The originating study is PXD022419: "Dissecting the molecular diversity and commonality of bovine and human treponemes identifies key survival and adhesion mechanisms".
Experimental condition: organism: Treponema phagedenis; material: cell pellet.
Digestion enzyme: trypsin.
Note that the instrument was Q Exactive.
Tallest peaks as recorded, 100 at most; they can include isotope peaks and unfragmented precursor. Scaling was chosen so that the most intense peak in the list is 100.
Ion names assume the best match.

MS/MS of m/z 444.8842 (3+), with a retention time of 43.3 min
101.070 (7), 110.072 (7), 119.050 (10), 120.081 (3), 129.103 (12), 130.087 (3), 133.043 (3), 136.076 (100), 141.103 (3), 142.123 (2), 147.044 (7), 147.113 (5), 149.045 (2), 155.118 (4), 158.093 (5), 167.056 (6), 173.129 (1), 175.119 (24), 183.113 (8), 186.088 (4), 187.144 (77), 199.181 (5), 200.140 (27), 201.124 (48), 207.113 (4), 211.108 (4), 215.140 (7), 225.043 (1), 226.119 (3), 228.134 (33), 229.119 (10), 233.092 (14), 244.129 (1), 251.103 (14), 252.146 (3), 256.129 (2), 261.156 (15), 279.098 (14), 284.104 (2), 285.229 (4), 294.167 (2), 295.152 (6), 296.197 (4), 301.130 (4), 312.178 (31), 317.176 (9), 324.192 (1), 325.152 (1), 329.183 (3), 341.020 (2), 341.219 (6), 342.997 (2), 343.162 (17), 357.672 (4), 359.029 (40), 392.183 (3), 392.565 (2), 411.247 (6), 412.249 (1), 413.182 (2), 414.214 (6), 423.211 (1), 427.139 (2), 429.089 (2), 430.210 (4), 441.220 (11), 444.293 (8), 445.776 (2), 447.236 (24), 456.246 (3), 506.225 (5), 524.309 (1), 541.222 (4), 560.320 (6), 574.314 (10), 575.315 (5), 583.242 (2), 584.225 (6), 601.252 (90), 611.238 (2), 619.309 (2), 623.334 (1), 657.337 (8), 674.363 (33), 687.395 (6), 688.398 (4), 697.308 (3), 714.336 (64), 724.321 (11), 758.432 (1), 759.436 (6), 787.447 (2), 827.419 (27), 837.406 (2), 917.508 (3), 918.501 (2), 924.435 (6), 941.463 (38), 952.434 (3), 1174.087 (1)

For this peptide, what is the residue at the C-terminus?
R, that is, arginine.

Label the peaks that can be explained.
ion	m/z
imm. H	110.07
imm. C(cam)	133.04
imm. Y	136.08
y1-NH3	158.09
y1	175.12
internal IN-CO	200.14
internal DI-CO	201.12
internal IN	228.13
internal DI	229.12
a2	251.10
b2	279.10
y2-H2O	294.17
y2-NH3	295.15
y4++	301.13
y2	312.18
internal INL	341.22
internal DIN	343.16
y5++	357.67
b3	392.18
y6++	414.21
y3-H2O	423.21
internal C[Carbamidomethyl]EH	427.14
y3	441.22
internal DINL	456.25
b4	506.23
y4-H2O	583.24
y4-NH3	584.23
y4	601.25
b5	619.31
y5-NH3	697.31
y5	714.34
y6	827.42
y7-NH3	924.44
y7	941.46

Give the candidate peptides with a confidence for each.
1. YDINLIC[Carbamidomethyl]EHR	99%
Probably co-isolated: TLNIWNK [z=2] - y1 147.11, b2 215.14, y2 261.16, b3 329.18, y3 447.24, y4 560.32, y5 674.36, y6 787.45